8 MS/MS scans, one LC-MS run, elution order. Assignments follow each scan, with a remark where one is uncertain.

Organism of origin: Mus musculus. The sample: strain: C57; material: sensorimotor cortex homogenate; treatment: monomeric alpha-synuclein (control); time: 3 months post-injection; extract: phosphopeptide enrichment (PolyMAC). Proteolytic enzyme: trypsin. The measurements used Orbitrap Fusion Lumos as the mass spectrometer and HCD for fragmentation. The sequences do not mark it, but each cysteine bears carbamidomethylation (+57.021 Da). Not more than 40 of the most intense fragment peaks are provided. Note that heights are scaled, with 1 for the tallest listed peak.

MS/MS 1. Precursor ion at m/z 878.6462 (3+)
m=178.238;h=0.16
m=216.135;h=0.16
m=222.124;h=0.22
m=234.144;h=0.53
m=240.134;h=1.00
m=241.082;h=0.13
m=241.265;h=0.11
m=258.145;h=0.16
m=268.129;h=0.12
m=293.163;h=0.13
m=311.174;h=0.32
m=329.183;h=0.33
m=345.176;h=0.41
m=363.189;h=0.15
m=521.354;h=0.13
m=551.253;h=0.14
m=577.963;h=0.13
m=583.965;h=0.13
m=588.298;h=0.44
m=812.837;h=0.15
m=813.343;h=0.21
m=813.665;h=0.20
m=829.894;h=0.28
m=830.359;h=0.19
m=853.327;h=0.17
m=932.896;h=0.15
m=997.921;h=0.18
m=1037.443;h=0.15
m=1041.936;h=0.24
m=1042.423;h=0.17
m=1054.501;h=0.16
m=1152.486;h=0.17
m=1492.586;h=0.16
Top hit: EKAEEEGGS(ph)EEEGS(ph)DRS(ph)PQESK
Match probability: 80%
Other contenders: nothing close
Annotated peaks: 216.135 y2-H2O; 234.144 y2; 240.134 b2-H2O; 258.145 b2; 311.174 b3-H2O; 329.183 b3; 345.176 y3-H2O; 363.189 y3; 588.298 y5; 830.359 b8; 1152.486 y10-H3PO4

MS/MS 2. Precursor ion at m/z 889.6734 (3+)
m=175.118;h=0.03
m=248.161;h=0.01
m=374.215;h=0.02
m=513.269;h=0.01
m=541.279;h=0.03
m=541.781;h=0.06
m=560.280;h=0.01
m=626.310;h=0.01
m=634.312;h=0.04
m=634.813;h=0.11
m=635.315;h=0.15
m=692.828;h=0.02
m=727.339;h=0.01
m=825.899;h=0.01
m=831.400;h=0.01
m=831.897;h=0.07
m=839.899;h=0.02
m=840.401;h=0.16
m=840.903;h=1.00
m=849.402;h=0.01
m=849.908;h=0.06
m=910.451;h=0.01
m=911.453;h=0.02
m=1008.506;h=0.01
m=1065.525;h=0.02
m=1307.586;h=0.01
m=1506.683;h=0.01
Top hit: none found

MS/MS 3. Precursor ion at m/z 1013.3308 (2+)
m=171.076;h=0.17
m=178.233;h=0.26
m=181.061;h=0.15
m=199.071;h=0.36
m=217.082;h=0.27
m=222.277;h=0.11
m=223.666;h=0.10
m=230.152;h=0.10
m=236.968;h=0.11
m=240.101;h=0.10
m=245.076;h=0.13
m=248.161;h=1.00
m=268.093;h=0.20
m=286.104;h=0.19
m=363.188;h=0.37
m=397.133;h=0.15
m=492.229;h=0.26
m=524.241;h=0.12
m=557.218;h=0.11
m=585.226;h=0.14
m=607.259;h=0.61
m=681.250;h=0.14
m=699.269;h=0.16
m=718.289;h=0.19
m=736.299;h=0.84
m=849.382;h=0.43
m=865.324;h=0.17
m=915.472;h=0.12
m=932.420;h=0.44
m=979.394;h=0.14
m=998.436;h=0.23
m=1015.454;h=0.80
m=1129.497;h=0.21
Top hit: ESS(ph)ES(ph)TNTT(ph)IEDEDTK
Match probability: 15%
Other contenders: ESSES(ph)T(ph)NTT(ph)IEDEDTK, 15%; ESS(ph)EST(ph)NTT(ph)IEDEDTK, 10%; ESS(ph)ES(ph)T(ph)NTTIEDEDTK, 10%
Too few site-determining ions to place the modification firmly.
Annotated peaks for the first candidate: 199.071 b2-H2O; 217.082 b2; 230.152 y2-H2O; 245.076 int ED; 248.161 y2; 286.104 b3-H3PO4; 363.188 y3; 492.229 y4; 557.218 y9-H2O++; 607.259 y5; 718.289 y6-H2O; 736.299 y6; 849.382 y7; 932.420 y8-H3PO4

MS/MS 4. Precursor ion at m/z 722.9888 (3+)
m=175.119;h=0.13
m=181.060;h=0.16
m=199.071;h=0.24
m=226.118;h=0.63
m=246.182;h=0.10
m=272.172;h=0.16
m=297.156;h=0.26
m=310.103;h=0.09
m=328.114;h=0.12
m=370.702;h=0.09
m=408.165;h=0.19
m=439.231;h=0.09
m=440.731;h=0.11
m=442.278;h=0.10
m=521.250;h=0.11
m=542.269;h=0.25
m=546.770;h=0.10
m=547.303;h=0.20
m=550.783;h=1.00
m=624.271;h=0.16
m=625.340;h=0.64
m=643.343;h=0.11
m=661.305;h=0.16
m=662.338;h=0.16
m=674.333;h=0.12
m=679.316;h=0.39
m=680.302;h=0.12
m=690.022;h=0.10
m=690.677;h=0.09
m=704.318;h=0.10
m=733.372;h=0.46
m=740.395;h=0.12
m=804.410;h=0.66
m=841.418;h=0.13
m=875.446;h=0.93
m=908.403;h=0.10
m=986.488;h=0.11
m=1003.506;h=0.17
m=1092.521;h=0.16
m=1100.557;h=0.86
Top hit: EEGT(ph)PKESEPQAAADATEVK
Match probability: 75%
Other contenders: EEGTPKES(ph)EPQAAADATEVK, 15%
Too few site-determining ions to place the modification firmly.
From protein: Brain acid soluble protein 1 (Basp1, Q91XV3)
Annotated peaks for the first candidate: 226.118 int PQ; 246.182 y2; 297.156 int PQA; 439.231 int PQAAA; 542.269 y11-NH3++; 547.303 y5; 550.783 y11++; 662.338 y6; 704.318 b14-H3PO4++; 733.372 y7; 804.410 y8; 875.446 y9; 986.488 y10-NH3; 1003.506 y10; 1100.557 y11

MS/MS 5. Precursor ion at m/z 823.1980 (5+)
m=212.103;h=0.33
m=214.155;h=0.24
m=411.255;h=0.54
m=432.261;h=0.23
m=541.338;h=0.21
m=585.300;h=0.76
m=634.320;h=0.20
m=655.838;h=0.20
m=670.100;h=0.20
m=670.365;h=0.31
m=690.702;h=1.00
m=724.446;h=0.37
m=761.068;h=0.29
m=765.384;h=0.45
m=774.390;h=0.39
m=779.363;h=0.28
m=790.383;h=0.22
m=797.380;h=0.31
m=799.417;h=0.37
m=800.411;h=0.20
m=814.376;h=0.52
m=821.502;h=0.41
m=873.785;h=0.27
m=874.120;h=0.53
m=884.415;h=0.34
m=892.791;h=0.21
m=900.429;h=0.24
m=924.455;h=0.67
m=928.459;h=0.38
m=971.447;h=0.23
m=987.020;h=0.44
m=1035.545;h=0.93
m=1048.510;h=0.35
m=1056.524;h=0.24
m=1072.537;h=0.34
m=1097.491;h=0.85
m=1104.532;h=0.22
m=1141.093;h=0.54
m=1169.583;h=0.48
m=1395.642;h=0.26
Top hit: GAVIRQN(deam)SDPT(ph)SEGPGPSPNPPSWVRPDNEAPPKVPQR
Match probability: 35%
Other contenders: GAVIRQ(deam)NSDPT(ph)SEGPGPSPNPPSWVRPDNEAPPKVPQR, 10%; GAVIRQNSDPTSEGPGPS(ph)PNPPSWVRPDNEAPPKVPQR with an M+1 precursor, 5%
Annotated peaks for the first candidate: 212.103 int GPG; 411.255 y7++; 690.702 y18+++; 724.446 y6; 761.068 y20+++; 821.502 y7; 873.785 y24+++; 874.120 y24+++ isotope; 892.791 y25+++; 924.455 b9-H2O; 987.020 y17++; 1035.545 y18++; 1141.093 y20++; 1395.642 b14-H3PO4

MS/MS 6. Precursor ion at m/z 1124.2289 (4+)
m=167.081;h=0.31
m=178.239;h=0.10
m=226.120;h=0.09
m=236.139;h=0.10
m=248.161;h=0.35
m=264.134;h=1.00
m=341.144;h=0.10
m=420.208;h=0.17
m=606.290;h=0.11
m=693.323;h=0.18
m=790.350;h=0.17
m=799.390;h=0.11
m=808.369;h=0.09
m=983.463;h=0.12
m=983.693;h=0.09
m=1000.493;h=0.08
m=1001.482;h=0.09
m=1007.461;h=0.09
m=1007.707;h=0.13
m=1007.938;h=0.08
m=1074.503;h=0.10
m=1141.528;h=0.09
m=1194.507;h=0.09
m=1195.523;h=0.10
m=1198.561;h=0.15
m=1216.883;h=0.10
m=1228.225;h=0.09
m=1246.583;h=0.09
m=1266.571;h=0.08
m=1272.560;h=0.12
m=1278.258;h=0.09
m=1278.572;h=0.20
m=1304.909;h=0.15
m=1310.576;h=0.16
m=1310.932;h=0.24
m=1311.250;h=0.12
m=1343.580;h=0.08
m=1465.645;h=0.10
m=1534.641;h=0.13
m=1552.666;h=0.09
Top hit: MAS(ph)PPPSGPPSAAHTPFHQS(ph)PVEEKSEPQDFQEDSWGDTK with an M+1 precursor
Match probability: 10%
Other contenders: MASPPPSGPPSAAHT(ph)PFHQS(ph)PVEEKSEPQDFQEDSWGDTK with an M+1 precursor, 10%; MAS(ph)PPPSGPPSAAHT(ph)PFHQSPVEEKSEPQDFQEDSWGDTK with an M+1 precursor, 5%
Too few site-determining ions to place the modification firmly.
Annotated peaks for the first candidate: 248.161 y2; 341.144 int PQD; 420.208 y4; 606.290 y5; 693.323 y6; 1194.507 y10-H2O; 1310.576 y35+++; 1534.641 y13-H2O; 1552.666 y13

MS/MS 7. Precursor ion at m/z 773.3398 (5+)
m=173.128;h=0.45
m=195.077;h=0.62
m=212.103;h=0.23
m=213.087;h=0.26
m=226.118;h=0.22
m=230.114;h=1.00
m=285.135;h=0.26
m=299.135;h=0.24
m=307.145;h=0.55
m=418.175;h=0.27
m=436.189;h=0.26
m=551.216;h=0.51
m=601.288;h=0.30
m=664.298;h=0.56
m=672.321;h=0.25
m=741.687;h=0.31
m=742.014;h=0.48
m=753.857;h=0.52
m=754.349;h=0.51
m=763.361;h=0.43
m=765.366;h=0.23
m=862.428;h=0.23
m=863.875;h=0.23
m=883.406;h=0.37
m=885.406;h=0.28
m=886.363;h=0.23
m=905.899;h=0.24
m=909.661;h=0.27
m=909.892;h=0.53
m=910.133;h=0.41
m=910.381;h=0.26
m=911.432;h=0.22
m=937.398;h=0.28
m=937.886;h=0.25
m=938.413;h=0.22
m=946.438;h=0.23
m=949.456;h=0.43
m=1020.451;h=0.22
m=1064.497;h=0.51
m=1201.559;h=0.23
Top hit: TQSIYDDKNHRESNSNQCVY(ph)AAHN(deam)SVVIDECK
Match probability: 75%
Other contenders: TQS(ph)IYDDKNHRESNSNQCVYAAHNSVVIDECK with an M+1 precursor, 5%
Annotated peaks for the first candidate: 212.103 b2-H2O; 213.087 b2-NH3; 230.114 b2; 299.135 b3-H2O; 307.145 y2; 418.175 y3-H2O; 436.189 y3; 551.216 y4; 601.288 y10++; 664.298 y5; 672.321 y12++; 763.361 y6; 862.428 y7; 949.456 y8; 1064.497 y9; 1201.559 y10

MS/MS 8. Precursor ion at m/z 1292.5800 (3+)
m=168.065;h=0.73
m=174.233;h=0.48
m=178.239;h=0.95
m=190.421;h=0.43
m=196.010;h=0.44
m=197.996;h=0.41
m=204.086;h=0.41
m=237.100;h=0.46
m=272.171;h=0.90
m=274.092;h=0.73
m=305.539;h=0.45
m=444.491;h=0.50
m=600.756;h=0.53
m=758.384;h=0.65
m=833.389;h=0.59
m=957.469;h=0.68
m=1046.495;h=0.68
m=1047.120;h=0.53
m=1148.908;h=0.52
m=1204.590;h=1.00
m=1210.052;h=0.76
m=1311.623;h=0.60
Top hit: T(ph)IDRKQEVPHDGPMCDLLWSDPEDTTGWGVSPR with an M+1 precursor
Match probability: 10%
Other contenders: TIDRKQEVPHDGPMCDLLWS(ph)DPEDTTGWGVSPR with an M+1 precursor, 10%; TIDRKQEVPHDGPMCDLLWSDPEDTTGWGVS(ph)PR with an M+1 precursor, 5%; T(ph)IHVKHDFTSGVNVENAAHPCVGAPCAHGGSCRPR, 5%
Annotated peaks for the first candidate: 272.171 y2; 758.384 y7; 1210.052 y21++